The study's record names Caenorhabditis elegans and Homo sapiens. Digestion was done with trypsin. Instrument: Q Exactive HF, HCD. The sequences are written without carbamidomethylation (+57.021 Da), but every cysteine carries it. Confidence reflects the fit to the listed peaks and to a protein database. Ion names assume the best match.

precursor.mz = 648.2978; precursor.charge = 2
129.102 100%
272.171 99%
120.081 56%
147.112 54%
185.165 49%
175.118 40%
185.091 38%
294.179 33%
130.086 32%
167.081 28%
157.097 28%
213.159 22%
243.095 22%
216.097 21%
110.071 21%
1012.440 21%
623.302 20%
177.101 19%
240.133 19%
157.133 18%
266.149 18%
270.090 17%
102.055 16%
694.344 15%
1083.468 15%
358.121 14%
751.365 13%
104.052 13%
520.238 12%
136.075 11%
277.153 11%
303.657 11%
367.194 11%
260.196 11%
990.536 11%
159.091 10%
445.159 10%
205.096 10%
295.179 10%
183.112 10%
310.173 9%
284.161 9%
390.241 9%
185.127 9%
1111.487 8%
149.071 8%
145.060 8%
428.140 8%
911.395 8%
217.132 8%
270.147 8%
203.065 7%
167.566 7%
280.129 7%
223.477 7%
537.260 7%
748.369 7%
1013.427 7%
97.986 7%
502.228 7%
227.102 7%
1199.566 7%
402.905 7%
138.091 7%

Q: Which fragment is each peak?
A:
| m/z | ion |
|---|---|
| 147.112 | y1 |
| 294.179 | y2 |
| 537.260 | y4 |
| 751.365 | y6 |
| 911.395 | y7 |
| 1012.440 | y8 |
| 1111.487 | y9 |
| 185.091 | b2 |
| 284.161 | b3 |
| 129.102 | y1-H2O |
| 130.086 | y1-NH3 |
| 277.153 | y2-NH3 |
| 520.238 | y4-NH3 |
| 167.081 | b2-H2O |
| 266.149 | b3-H2O |
| 367.194 | b4-H2O |
| 157.097 | a2 |
| 120.081 | imm(F) |

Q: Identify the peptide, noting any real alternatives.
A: {"PSVTCVDQDFK": "99%"}

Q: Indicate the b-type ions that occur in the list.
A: b2 and b3.